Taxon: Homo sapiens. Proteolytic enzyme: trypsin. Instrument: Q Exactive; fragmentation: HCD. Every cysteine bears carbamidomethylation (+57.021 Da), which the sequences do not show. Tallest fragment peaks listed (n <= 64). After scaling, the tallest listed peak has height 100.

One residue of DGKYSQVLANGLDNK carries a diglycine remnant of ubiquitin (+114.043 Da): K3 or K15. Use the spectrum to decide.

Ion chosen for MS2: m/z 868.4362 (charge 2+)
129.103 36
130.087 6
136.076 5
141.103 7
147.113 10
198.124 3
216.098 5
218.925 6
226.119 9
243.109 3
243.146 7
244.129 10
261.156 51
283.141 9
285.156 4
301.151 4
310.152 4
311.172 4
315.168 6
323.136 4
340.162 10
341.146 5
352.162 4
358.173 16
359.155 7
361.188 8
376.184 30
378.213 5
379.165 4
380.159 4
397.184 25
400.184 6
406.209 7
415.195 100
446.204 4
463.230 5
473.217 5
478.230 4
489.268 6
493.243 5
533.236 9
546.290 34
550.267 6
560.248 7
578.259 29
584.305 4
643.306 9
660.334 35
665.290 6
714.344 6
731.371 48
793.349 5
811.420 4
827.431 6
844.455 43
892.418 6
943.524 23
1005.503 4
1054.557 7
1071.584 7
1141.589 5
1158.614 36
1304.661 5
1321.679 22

With the modification on K3 there is a fit to b3 at 415.195, y7 at 731.371 and y8 at 844.455; with it on K15 there is not. K3 is the modified position, so the peptide reads DGK(gg)YSQVLANGLDNK.

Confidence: 0.98
What each peak is: b3 (415.195) | y2 (261.156) | y7 (731.371) | y8 (844.455) | y11 (1158.614) | y1-H2O (129.103) | y6 (660.334) | y5 (546.290) | y3 (376.184) | b4 (578.259) | b3-H2O (397.184) | y9 (943.524) | y12 (1321.679) | y3-H2O (358.173) | y1 (147.113) | y2-NH3 (244.129) | y6-NH3 (643.306) | b4-H2O (560.248) | y10 (1071.584) | internal-K(gg)Y (406.209) | y10-NH3 (1054.557) | y3-NH3 (359.155) | y2-H2O (243.146) | b5 (665.290) | internal-SQV (315.168) | b7 (892.418) | y4 (489.268) | y1-NH3 (130.087) | y7-NH3 (714.344) | y8-NH3 (827.431) | a4 (550.267) | internal-NGLD (400.184) | b6 (793.349) | internal-K(gg)YS (493.243) | internal-GK(gg)Y (463.230) | y12-NH3 (1304.661) | internal-K(gg)Y-CO (378.213) | immonium Y (136.076) | y11-NH3 (1141.589) | internal-SQ (216.098) | b8 (1005.503) | internal-YSQ (379.165) | internal-YSQV (478.230) | internal-NGL (285.156) | internal-ANG (243.109)